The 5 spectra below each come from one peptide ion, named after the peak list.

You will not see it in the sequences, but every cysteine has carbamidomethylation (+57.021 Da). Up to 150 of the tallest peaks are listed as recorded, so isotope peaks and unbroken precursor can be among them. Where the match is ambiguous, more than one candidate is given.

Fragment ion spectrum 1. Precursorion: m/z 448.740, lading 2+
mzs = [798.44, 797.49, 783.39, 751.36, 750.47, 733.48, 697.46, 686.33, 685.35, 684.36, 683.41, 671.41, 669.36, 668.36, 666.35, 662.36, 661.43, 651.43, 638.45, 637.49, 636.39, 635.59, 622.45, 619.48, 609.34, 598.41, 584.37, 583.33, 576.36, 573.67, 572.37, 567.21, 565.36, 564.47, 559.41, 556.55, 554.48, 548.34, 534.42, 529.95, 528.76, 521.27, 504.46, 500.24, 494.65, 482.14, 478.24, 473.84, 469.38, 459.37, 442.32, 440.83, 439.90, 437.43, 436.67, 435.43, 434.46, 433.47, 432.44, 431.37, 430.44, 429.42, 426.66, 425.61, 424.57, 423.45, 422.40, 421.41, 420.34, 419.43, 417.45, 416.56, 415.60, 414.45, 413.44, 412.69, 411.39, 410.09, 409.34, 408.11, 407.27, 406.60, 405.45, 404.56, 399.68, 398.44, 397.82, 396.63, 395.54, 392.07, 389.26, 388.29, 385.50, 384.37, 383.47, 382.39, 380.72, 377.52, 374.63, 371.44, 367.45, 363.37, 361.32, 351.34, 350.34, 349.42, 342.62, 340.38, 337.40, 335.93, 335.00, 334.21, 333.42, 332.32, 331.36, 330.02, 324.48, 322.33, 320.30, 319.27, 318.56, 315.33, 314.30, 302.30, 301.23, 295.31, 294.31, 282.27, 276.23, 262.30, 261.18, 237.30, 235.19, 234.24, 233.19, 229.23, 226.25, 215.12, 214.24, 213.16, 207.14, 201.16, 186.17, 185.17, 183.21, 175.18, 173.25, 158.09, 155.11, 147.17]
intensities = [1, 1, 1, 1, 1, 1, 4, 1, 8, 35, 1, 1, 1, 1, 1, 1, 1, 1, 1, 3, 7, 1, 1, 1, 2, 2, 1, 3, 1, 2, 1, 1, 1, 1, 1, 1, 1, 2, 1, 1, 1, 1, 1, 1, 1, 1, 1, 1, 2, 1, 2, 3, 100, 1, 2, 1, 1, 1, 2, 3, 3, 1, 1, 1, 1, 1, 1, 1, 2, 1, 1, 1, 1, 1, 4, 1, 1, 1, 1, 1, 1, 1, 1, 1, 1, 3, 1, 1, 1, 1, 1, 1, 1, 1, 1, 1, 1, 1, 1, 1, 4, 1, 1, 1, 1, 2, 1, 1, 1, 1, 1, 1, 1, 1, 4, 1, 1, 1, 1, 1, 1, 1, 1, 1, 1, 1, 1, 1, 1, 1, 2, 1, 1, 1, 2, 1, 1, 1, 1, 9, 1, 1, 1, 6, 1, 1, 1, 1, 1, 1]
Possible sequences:
  VLTYGSEK: almost certain
Molecular formula: C40H65N9O14
Calculated mass: 895.4651 Da
Share of listed intensity explained: 57%
Bond coverage: 2 of 7
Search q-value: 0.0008
Annotation:
| m/z | ion |
|---|---|
| 185.17 | a2 |
| 213.16 | b2 |
| 439.90 | precursor-H2O(2+) |
| 583.33 | y5 |
| 584.37 | y5 M+1 |
| 684.36 | y6 |
| 685.35 | y6 M+1 |

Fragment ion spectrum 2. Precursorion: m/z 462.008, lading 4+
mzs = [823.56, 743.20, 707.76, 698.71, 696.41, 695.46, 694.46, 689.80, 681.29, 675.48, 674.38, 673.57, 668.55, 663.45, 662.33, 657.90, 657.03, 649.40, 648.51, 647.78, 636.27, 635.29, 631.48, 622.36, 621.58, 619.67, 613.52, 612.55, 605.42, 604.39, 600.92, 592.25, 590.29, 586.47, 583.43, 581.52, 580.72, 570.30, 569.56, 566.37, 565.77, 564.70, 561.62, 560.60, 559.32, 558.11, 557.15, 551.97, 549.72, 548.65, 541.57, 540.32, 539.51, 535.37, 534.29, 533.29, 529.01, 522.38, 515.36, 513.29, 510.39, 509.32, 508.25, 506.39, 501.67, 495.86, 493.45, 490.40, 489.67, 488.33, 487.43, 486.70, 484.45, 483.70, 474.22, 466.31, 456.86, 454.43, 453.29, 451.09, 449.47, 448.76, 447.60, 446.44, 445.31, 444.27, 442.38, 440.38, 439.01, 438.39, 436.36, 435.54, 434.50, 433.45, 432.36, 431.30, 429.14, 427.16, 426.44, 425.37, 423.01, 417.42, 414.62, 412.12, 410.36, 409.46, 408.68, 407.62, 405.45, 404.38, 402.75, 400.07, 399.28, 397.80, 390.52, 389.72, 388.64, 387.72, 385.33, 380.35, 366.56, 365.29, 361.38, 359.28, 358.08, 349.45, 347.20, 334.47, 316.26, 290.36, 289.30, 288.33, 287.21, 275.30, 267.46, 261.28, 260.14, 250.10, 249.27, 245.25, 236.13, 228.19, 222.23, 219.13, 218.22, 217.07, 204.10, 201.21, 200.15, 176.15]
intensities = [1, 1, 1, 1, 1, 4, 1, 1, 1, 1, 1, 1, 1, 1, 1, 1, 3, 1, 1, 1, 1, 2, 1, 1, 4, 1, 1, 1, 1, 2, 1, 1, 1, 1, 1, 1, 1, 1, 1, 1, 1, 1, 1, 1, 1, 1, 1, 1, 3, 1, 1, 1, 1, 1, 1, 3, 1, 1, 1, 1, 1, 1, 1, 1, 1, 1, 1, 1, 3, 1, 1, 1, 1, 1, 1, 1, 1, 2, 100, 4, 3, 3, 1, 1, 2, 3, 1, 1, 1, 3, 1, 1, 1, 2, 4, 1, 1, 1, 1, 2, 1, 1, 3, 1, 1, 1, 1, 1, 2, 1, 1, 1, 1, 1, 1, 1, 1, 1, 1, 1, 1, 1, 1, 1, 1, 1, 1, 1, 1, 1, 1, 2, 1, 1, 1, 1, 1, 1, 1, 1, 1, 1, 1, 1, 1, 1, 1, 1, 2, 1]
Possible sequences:
  ELKPAKPYGEQATALTK: highly likely
Molecular formula: C83H137N21O26
Calculated mass: 1844.0044 Da
Share of listed intensity explained: 9%
Bond coverage: 3 of 16
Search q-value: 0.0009
Annotation:
| m/z | ion |
|---|---|
| 432.36 | y4 |
| 433.45 | y4 M+1 |
| 438.39 | b12(3+) |
| 533.29 | y5 |
| 534.29 | y5 M+1 |
| 621.58 | b11(2+) |
| 657.03 | b12(2+) |

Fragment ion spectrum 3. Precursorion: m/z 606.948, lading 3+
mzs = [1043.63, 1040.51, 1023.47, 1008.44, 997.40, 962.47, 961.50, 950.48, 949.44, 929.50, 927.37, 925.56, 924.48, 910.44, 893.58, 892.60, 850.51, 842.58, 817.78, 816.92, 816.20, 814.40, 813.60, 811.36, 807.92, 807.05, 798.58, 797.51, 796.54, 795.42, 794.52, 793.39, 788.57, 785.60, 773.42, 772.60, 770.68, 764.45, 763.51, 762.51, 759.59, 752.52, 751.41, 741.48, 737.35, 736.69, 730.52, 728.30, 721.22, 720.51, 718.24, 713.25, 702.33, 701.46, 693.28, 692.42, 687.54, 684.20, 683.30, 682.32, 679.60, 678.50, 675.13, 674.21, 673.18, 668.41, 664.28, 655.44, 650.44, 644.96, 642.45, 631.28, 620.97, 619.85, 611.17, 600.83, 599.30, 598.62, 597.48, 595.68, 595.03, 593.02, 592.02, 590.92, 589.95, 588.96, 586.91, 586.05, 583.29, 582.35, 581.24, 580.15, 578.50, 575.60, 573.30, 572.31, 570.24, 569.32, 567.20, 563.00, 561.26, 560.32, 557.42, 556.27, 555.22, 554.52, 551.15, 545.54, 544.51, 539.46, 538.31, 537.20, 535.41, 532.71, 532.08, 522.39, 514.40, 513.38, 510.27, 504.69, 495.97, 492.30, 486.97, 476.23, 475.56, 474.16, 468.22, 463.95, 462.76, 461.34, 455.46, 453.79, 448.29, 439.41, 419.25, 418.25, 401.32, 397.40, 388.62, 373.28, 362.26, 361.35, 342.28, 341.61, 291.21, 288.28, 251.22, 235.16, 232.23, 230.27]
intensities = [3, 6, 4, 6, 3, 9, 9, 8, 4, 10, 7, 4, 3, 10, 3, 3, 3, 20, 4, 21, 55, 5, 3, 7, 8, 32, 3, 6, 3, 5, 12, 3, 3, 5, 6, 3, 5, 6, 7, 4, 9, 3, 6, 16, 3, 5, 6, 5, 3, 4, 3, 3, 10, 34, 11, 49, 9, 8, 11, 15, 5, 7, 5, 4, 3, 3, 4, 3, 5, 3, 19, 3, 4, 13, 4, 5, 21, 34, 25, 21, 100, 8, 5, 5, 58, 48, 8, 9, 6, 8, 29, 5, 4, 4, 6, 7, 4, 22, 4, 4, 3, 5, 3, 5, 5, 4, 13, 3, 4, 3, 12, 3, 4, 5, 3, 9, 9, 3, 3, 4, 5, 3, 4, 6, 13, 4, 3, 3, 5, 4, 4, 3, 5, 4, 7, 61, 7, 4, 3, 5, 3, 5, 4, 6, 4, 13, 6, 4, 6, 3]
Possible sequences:
  STSAFHYTLETYGEGR: almost certain
Molecular formula: C80H115N21O28
Calculated mass: 1817.8220 Da
Share of listed intensity explained: 33%
Bond coverage: 8 of 15
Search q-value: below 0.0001
Annotation:
| m/z | ion |
|---|---|
| 232.23 | y2 |
| 418.25 | y4 |
| 419.25 | y4 M+1 |
| 569.32 | b10(2+) |
| 581.24 | y5 |
| 582.35 | y5 M+1 |
| 595.03 | y10(2+) |
| 619.85 | b11(2+) |
| 631.28 | b6 |
| 682.32 | y6 |
| 692.42 | b12-H2O(2+) |
| 701.46 | b12(2+) |
| 794.52 | b14(2+) or b7 |
| 807.05 | y14-H2O(2+) |
| 811.36 | y7 |
| 816.20 | y14(2+) |
| 924.48 | y8 |

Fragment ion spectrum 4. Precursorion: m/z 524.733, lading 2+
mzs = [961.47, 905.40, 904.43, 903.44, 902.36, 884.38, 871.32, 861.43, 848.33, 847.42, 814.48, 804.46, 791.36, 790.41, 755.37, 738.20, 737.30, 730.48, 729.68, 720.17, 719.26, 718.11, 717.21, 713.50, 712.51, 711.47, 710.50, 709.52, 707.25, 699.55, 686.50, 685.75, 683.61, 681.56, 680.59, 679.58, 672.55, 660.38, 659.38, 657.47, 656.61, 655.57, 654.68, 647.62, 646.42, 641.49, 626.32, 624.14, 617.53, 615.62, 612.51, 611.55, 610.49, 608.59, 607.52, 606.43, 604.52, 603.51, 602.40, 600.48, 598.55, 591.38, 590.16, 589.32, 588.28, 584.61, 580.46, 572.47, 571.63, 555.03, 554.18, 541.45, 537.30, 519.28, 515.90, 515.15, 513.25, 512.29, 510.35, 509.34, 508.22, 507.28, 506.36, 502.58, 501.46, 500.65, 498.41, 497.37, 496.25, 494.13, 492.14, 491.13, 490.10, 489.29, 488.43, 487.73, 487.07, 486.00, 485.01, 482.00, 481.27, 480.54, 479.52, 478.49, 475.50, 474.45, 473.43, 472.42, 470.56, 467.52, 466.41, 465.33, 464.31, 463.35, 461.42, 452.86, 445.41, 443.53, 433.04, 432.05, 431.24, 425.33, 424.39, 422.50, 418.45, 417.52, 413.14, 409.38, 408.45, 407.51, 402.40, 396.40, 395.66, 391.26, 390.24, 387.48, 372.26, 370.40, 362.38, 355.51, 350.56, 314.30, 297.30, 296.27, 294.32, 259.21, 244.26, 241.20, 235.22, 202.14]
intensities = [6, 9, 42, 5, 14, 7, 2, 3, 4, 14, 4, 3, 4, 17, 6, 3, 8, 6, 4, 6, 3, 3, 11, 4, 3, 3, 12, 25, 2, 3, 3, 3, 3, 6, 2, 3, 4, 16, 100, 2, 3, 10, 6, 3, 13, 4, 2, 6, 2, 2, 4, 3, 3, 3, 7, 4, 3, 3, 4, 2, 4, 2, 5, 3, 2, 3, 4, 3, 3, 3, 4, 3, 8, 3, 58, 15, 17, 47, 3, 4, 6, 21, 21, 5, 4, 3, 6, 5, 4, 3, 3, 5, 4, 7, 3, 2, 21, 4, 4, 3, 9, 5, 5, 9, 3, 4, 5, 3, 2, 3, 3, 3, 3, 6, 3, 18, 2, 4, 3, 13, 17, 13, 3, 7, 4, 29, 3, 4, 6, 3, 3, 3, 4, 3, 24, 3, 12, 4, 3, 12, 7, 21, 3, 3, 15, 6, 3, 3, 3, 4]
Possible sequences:
  SGGGMFSMFK: almost certain
Molecular formula: C46H69N11O13S2
Calculated mass: 1047.4518 Da
Share of listed intensity explained: 44%
Bond coverage: 9 of 9
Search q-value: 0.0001
Annotation:
| m/z | ion |
|---|---|
| 202.14 | b3 |
| 259.21 | b4 |
| 294.32 | y2 |
| 372.26 | b5-H2O |
| 390.24 | b5 |
| 391.26 | b5 M+1 |
| 425.33 | y3 |
| 452.86 | y8(2+) |
| 481.27 | y9(2+) |
| 512.29 | y4 |
| 513.25 | y4 M+1 |
| 515.90 | precursor-H2O(2+) |
| 519.28 | b6-H2O |
| 537.30 | b6 |
| 659.38 | y5 |
| 660.38 | y5 M+1 |
| 737.30 | b8-H2O |
| 738.20 | b8-H2O M+1 |
| 755.37 | b8 |
| 790.41 | y6 |
| 791.36 | y6 M+1 |
| 847.42 | y7 |
| 848.33 | y7 M+1 |
| 884.38 | b9-H2O |
| 902.36 | b9 |
| 903.44 | b9 M+1 |
| 904.43 | y8 |
| 905.40 | y8 M+1 |
| 961.47 | y9 |

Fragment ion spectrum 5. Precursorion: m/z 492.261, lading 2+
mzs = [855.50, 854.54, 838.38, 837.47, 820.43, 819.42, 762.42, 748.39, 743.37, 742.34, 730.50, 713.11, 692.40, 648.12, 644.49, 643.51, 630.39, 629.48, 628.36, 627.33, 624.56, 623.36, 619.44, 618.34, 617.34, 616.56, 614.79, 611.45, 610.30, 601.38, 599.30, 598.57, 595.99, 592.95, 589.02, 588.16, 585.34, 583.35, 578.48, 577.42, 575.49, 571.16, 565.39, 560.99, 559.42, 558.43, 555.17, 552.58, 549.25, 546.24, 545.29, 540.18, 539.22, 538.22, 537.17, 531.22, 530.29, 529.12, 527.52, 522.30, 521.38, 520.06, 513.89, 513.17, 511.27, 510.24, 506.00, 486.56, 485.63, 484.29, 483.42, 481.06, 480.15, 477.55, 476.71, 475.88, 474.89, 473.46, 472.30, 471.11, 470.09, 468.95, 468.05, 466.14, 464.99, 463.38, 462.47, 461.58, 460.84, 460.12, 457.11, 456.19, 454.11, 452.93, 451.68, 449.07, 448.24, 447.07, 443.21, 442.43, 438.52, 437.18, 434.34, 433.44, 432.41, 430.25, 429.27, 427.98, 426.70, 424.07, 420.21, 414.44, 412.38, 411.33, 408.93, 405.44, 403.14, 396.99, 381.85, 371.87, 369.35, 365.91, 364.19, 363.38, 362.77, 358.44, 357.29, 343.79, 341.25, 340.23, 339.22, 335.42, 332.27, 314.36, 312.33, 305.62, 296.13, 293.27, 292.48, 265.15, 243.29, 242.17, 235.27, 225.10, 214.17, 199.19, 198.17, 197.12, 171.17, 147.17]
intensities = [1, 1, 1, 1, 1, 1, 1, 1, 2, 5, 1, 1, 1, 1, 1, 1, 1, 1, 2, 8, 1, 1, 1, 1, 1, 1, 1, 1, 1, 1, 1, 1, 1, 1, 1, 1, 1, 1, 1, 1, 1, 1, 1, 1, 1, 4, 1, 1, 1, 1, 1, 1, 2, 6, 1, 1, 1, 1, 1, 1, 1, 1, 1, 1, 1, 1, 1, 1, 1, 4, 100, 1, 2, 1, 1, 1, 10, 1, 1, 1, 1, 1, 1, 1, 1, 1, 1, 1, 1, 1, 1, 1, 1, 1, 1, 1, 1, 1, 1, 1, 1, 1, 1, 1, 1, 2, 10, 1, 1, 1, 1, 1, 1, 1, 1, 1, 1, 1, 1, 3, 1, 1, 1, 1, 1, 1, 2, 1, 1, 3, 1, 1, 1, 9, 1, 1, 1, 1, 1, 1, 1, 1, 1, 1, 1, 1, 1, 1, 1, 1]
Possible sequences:
  QLDPTPGQK: highly likely
Molecular formula: C42H70N12O15
Calculated mass: 982.5084 Da
Share of listed intensity explained: 68%
Bond coverage: 3 of 8
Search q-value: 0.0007
Annotation:
| m/z | ion |
|---|---|
| 314.36 | y6(2+) |
| 340.23 | b3-NH3 |
| 371.87 | y7(2+) |
| 429.27 | y4 |
| 430.25 | y4 M+1 |
| 483.42 | precursor-H2O(2+) |
| 538.22 | b5-NH3 |
| 539.22 | b5-NH3 M+1 |
| 627.33 | y6 |
| 628.36 | y6 M+1 |
| 742.34 | y7 |
| 743.37 | y7 M+1 |

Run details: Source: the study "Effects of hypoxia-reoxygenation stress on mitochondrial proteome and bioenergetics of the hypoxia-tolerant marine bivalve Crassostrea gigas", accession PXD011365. Species sampled: Magallana gigas. Proteins were digested with trypsin. The fragment scans are low resolution (about ±0.5 m/z).